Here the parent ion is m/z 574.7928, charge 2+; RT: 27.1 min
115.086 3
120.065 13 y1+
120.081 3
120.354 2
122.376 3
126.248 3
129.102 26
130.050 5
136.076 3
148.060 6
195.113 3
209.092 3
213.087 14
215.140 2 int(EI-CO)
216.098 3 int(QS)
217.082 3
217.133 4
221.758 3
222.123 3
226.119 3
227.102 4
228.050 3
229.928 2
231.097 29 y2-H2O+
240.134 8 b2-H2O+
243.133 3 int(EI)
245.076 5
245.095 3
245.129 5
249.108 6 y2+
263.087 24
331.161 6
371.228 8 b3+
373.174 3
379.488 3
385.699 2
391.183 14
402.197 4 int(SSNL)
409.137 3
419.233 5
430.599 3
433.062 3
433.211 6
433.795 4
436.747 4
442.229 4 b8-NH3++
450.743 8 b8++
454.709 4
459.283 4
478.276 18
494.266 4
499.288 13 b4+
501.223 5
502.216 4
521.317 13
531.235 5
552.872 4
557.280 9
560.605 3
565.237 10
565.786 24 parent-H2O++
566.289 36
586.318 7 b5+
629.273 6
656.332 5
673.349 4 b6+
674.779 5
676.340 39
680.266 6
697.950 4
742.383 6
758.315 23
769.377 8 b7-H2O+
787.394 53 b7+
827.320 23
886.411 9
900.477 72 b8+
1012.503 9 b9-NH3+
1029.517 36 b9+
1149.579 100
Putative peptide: KEIQSSNLET
How sure: firm
Elemental formula: C47H81N13O20
Calculated monoisotopic mass: 1147.5721 Da
Precursor error: -0.9 ppm
Matched intensity: 37%
Bond coverage: 7 of 9
Protein's organism: Homo sapiens
Neutral mass: 1147.571 Da

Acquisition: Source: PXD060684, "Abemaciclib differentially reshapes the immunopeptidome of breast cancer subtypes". The biological material was derived from Homo sapiens. Sample details: strain: CAMA-1; material: cell line; health: breast adenocarcinoma (HR+); treatment: abemaciclib. Protease treatment was omitted before the peptides were measured. Acquisition was done on LTQ FT.